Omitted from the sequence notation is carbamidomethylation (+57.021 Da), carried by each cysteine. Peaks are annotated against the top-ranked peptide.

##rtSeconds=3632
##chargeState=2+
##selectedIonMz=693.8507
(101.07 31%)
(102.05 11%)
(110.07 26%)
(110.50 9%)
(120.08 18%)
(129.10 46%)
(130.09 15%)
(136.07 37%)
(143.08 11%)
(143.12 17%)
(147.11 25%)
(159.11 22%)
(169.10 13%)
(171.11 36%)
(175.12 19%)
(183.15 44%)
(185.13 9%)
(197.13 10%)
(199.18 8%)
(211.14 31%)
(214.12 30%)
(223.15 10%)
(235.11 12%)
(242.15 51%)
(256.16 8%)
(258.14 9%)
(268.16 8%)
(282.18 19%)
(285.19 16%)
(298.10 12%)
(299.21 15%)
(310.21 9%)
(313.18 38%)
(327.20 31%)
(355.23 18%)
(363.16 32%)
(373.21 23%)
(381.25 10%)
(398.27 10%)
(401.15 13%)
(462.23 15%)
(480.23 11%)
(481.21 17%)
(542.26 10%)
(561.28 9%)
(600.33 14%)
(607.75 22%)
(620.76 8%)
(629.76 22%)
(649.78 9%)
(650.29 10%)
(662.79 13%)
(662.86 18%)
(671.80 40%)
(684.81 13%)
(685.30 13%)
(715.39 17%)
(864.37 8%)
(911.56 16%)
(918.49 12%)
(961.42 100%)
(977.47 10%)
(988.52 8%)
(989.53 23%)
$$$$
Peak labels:
102.05	immonium E
129.10	y1-H2O
130.09	y1-NH3
143.12	a2
147.11	y1
171.11	b2
214.12	int. AAA
242.15	b3
256.16	int. AAL
258.14	y2-H2O
268.16	int. LPG
282.18	int. ALP
285.19	a4
313.18	b4
327.20	int. AAAL
373.21	y3
401.15	int. PGMD
481.21	y9²⁺
561.28	y5
864.37	y8
961.42	y9
Assignment: VAAALPGMDSTPEK, 99%
Mods: none
Calculated monoisotopic mass: 1385.6861 Da
Precursor mass error: +0.6 ppm
Intensity explained: 43%
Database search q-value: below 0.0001
Protein: RAB41, member RAS oncogene family (rab41, A0A671UP10)
Position in protein: 173-186
Protein's organism: Sparus aurata
Precursor neutral mass: 1385.687 Da

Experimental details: The biological material was derived from Sparus aurata. Conditions of this sample: material: skin mucus; treatment: hypoxia. The protein sample was treated with trypsin for digestion. MS instrument: Q Exactive.